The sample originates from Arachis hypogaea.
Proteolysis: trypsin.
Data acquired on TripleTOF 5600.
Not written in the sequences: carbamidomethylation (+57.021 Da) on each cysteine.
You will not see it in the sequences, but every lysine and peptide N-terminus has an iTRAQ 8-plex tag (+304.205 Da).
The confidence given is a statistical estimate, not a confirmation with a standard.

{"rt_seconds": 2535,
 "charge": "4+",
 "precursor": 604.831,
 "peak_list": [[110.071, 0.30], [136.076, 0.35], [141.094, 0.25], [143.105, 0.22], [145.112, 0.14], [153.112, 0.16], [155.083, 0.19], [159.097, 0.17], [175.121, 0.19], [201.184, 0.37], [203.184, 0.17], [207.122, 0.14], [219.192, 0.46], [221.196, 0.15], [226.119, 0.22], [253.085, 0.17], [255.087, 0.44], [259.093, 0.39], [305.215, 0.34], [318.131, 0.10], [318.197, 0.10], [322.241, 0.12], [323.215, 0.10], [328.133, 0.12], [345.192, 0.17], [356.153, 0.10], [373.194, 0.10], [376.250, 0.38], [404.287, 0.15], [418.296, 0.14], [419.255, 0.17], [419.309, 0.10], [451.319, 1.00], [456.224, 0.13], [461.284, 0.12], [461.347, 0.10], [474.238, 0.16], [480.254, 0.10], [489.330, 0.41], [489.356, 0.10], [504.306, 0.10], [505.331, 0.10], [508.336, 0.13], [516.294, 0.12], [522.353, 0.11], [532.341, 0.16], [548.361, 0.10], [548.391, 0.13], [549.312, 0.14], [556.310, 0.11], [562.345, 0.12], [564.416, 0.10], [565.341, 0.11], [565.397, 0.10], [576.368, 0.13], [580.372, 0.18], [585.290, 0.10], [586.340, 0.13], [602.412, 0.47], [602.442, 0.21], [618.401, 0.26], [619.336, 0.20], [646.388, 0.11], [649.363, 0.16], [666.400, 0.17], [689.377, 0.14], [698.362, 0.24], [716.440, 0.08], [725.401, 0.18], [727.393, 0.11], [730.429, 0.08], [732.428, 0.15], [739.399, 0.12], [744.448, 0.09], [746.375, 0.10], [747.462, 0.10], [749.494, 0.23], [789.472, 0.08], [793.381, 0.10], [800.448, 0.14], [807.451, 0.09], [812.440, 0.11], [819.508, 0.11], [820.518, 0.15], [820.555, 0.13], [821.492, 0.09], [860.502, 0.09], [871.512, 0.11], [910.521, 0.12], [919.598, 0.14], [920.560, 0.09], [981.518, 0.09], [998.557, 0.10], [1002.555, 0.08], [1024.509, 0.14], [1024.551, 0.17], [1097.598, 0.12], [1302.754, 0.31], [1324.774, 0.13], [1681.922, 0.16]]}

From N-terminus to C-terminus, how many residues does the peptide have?
17 residues in total.

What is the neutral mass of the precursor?
The value is 2415.295 Da, the product of (m/z − 1.00728) and 4.

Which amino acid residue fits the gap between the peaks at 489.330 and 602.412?
The separation is 113.082, consistent with leucine or isoleucine (L/I) at residue mass 113.084.

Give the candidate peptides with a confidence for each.
  AILFAVPGAFTPTCSQK - 0.99

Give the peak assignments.
451.319 y1 | 666.400 y3 | 1024.551 y6 | 376.250 b1 | 489.330 b2 | 602.412 b3 | 749.494 b4 | 820.518 b5 | 919.598 b6 | 562.345 y2-NH3 | 461.347 a2

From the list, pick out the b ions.
b1, b2, b3, b4, b5 and b6.